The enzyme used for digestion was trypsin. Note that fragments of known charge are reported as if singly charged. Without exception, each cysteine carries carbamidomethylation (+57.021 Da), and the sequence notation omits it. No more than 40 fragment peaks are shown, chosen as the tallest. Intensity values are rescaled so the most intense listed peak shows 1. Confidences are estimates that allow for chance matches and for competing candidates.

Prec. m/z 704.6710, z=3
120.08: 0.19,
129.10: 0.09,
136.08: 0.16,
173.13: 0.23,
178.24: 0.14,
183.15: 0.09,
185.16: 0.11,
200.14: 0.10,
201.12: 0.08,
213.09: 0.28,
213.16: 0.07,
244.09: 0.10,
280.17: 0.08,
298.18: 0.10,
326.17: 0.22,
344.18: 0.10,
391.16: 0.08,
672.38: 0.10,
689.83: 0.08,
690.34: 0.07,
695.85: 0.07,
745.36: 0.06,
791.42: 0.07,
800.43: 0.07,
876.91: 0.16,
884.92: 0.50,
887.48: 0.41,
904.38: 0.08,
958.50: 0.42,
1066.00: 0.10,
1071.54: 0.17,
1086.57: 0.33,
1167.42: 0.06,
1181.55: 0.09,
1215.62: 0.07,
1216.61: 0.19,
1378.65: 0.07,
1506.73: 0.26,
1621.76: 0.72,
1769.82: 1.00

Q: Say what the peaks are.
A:
672.38 → y6
800.43 → y7 +Q
887.48 → y8 +S
958.50 → y9 +A
1086.57 → y10 +Q
1215.62 → y11 +E
1378.65 → y12 +Y
689.83 → y12(2+)
1506.73 → y13 +Q
1621.76 → y14 +D
884.92 → y15(2+) +F
344.18 → b3 +(+42.01)-TSI
129.10 → y1-H2O
745.36 → y13-NH3(2+)
213.09 → b2-H2O
326.17 → b3-H2O
173.13 → internal-SI-CO
201.12 → internal-SI
244.09 → internal-DQ
391.16 → internal-FDQ
120.08 → immonium F
136.08 → immonium Y

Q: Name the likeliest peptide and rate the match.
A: (+42.01)-TSIFDQYEQASQGSQRPK
Confidence in the match: confident, 99%

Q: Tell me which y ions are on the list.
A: y6, y7, y8, y9, y10, y11, y12, y13, y14 and y15.

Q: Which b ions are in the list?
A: b3.

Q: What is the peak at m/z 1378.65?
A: The identity of the m/z 1378.65 peak is y12: the last 12 residues (YEQASQGSQRPK), charge 1+.

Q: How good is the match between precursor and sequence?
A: We calculate m/z 704.6713, so the error is -0.4 ppm.